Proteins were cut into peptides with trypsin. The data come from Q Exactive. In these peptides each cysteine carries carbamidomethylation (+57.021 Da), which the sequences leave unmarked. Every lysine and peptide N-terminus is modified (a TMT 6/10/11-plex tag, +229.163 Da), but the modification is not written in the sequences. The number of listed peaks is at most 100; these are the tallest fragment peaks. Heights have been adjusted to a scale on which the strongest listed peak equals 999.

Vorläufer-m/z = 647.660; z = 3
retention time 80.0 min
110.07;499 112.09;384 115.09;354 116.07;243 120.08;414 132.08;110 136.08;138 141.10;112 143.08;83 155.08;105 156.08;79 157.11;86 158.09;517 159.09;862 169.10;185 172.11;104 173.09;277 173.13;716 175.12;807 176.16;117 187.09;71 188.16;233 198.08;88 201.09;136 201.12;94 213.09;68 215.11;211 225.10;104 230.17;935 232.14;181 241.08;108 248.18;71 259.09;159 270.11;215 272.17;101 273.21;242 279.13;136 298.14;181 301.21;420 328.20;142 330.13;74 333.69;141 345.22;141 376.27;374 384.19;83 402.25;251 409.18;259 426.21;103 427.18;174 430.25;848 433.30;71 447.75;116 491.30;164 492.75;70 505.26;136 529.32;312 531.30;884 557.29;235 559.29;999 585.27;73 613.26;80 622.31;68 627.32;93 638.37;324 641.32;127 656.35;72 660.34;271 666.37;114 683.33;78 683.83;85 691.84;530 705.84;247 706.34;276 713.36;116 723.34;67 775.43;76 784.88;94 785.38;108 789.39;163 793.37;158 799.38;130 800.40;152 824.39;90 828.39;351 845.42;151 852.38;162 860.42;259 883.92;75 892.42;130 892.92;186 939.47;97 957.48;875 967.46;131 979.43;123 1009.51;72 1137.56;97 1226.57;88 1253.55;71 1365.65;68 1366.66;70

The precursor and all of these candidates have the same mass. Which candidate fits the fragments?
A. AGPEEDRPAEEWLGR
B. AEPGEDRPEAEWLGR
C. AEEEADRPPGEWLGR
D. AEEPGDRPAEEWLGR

The answer is D. Matched b and y ions by option: 16 for A, 16 for B, 13 for C and 19 for D.

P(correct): 99%
Fragment annotation:
ion	m/z
b3	559.29
whole tag	230.17
y4	531.30
y8	957.48
immonium W	159.09
b2	430.25
y1	175.12
y12^2+	691.84
y1-NH3	158.09
b1	301.21
immonium R-NH3	112.09
b6	828.39
int. AE-CO	173.09
b11^2+ M+1	706.34
y5	660.34
y7	860.42
a2	402.25
b11^2+	705.84
a1	273.21
y9^2+	557.29
int. PGD	270.11
y2-NH3	215.11
int. PA	169.10
int. PAE	298.14
y2	232.14
int. PAEE	427.18
y6	789.39
int. EE	259.09
a6	800.40
y3-NH3	328.20
y3	345.22
int. AE	201.09
b7-NH3	967.46
b10^2+	641.32
b5	713.36
int. PA-CO	141.10
int. EE-H2O	241.08
int. PG	155.08
int. PGDR	426.21
y8-H2O	939.47
y1-H2O	157.11
y12-NH3^2+ M+1	683.83
int. PAEEW	613.26
y12-NH3^2+	683.33
int. AEE	330.13
b4	656.35
y12-NH3 M+1	1366.66
b7^2+	492.75
y12-NH3	1365.65